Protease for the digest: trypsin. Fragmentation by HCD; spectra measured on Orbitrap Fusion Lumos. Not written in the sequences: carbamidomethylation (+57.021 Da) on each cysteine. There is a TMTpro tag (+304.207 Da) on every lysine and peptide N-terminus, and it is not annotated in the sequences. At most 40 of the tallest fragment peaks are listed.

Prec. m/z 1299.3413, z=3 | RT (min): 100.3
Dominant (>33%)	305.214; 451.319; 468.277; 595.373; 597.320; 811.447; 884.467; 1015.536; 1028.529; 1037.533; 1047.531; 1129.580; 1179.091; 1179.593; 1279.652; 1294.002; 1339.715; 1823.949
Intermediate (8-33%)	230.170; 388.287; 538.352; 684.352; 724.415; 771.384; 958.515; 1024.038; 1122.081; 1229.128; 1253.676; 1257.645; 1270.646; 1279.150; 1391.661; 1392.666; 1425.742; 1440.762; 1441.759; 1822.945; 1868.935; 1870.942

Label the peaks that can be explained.
451.319 y1
538.352 y2
595.373 y3
724.415 y4
811.447 y5
958.515 y6
1015.536 y7
1129.580 y8
1339.715 y10
1440.762 y11
1822.945 y15
468.277 b1
597.320 b2
684.352 b3
771.384 b4
884.467 b5
1047.531 b6
1391.661 b9
1037.533 b12++
1179.091 b15++
1279.150 b17++
1028.529 b12-H2O++
1270.646 b17-NH3++
305.214 tag ion
1179.593 b15++ isotope
1279.652 b17++ isotope
1392.666 b9 isotope
1441.759 y11 isotope
1823.949 y15 isotope

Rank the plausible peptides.
YESSLYSQEYSKPADVTPLNGFSEGSK
Posterior probability: 99%
Alternative assignments: none

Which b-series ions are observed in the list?
b1, b2, b3, b4, b5, b6, b9, b12, b15 and b17.

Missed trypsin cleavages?
None.